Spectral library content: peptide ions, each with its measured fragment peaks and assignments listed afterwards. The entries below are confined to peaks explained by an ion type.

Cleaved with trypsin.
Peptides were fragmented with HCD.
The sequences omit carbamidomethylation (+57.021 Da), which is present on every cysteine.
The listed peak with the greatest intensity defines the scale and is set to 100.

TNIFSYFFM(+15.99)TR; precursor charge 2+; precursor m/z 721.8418
(112.0870,3) = immonium R-NH3
(120.0807,44) = immonium F
(136.0753,15) = immonium Y
(158.0918,5) = y1-NH3
(175.1185,17) = y1
(188.1024,8) = a2
(198.0866,5) = b2-H2O
(199.0708,9) = b2-NH3
(200.1388,7) = int. NI-CO
(216.0973,100) = b2
(223.1068,3) = int. SY-CO
(228.1329,2) = int. NI
(235.1077,3) = int. FS
(251.1004,3) = int. SY
(259.1390,7) = y2-NH3
(276.1650,4) = y2
(283.1416,3) = int. YF-CO
(311.1373,2) = int. YF
(329.1810,7) = b3
(380.1582,3) = int. FSY-H2O
(398.1682,4) = int. FSY
(506.2740,5) = y4-CH4SO
(570.2695,3) = y4
(653.3384,9) = y5-CH4SO
(717.3362,3) = y5
(816.4008,10) = y6-CH4SO
(903.4340,22) = y7-CH4SO
(967.4312,4) = y7
(1050.5017,25) = y8-CH4SO
(1114.4980,3) = y8
(1163.5825,6) = y9-CH4SO
Assignment confidence: almost certain

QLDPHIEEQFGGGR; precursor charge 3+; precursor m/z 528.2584
(110.0716,56) = immonium H
(112.0872,5) = immonium R-NH3
(120.0810,100) = immonium F
(158.0923,16) = y1-NH3
(175.1190,14) = y1
(207.1240,21) = int. PH-CO
(214.1548,9) = a2
(215.1138,8) = y2-NH3
(223.1554,15) = int. HI-CO
(224.1390,7) = b2-H2O
(225.1232,12) = b2-NH3
(235.1188,61) = int. PH
(251.1498,10) = int. HI
(272.1351,7) = y3-NH3
(287.1424,13) = b5-H2O^2
(289.1615,13) = y3
(329.1562,9) = y4-NH3
(339.1662,39) = b3-H2O
(346.1830,59) = y4
(348.2033,7) = int. PHI
(350.1455,5) = int. DPH
(436.2201,7) = b4-H2O
(476.2225,5) = y5-NH3
(477.2450,10) = int. PHIE
(493.2520,33) = y5
(565.2745,7) = y10^2
(573.2784,11) = b5-H2O
(574.2635,17) = b5-NH3
(604.2839,13) = y6-NH3
(606.2861,7) = int. PHIEE
(621.3106,9) = y6
(687.3478,7) = b6-NH3
(750.3489,10) = y7
(816.3865,9) = b7-NH3
(861.3875,4) = y8-H2O
(862.3755,5) = y8-NH3
(879.3956,22) = y8
(945.4292,5) = b8-NH3
(992.4795,20) = y9
Assignment confidence: almost certain